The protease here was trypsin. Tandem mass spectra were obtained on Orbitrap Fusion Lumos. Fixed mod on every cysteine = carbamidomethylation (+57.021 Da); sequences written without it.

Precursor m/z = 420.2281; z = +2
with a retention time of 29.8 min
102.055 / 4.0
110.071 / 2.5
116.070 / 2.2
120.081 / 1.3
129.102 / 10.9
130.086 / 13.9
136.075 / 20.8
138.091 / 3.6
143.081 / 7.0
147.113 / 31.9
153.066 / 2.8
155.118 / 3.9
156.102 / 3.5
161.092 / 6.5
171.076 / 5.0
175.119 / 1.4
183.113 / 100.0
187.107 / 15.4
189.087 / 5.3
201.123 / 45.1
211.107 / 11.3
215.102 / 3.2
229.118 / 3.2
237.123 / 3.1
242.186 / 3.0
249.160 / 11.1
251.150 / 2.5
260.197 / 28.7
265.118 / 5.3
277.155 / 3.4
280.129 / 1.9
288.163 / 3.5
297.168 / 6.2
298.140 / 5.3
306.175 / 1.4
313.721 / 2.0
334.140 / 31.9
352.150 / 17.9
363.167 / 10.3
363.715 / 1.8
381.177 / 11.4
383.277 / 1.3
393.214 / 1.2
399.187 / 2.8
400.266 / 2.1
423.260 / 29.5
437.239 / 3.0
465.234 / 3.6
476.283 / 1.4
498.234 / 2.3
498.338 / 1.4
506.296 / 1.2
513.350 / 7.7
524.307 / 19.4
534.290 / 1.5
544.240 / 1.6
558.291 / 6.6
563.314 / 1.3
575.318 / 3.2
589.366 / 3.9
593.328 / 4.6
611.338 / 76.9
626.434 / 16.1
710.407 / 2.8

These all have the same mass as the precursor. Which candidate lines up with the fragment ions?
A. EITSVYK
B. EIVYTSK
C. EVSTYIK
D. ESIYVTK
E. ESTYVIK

Answer: C

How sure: 99%
Annotation:
147.11	y1
260.20	y2
423.26	y3
524.31	y4
611.34	y5
306.18	y5++
710.41	y6
229.12	b2
129.10	y1-H2O
130.09	y1-NH3
242.19	y2-H2O
506.30	y4-H2O
593.33	y5-H2O
297.17	y5-H2O++
211.11	b2-H2O
298.14	b3-H2O
399.19	b4-H2O
102.06	a1
201.12	a2
161.09	int. ST-CO
171.08	int. ST-H2O
187.11	int. VS
189.09	int. ST
237.12	int. TY-CO
249.16	int. YI-CO
265.12	int. TY
277.16	int. YI
334.14	int. STY-H2O
352.15	int. STY
465.23	int. STYI
136.08	imm Y